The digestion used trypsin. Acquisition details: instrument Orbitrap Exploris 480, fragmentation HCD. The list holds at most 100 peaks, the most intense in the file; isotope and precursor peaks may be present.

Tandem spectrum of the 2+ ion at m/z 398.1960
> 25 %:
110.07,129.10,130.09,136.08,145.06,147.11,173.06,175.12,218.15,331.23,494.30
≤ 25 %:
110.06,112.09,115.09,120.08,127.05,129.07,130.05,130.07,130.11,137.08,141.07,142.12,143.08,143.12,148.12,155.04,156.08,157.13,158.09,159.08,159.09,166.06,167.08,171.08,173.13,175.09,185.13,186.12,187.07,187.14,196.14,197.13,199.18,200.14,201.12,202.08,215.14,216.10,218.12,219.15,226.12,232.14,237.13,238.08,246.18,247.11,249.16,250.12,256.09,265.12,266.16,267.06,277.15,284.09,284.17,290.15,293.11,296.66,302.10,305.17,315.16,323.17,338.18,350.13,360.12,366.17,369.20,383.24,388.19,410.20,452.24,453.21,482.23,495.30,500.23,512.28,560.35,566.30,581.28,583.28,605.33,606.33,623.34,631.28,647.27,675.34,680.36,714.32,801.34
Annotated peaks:
147.11 y1
218.15 y2
331.23 y3
494.30 y4
623.34 y5
680.36 y6
173.06 b2
302.10 b3
129.10 y1-H2O
130.09 y1-NH3
200.14 y2-H2O
201.12 y2-NH3
605.33 y5-H2O
155.04 b2-H2O
284.09 b3-H2O
145.06 a2
157.13 internal-LA-CO
159.08 internal-GE-CO
185.13 internal-LA
187.07 internal-GE
249.16 internal-YL-CO
265.12 internal-EY-CO
277.15 internal-YL
293.11 internal-EY
350.13 internal-GEY
136.08 Imm-Y
137.08 Imm-Y 13C
148.12 y1 13C
219.15 y2 13C
495.30 y4 13C
606.33 y5-H2O 13C
ID: DGEYLAK
Assignment confidence: 99%
Other candidates: none
Modifications: none
Calculated mass: 794.3810 Da
Intensity explained: 61%
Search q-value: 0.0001
Order taken from the database: none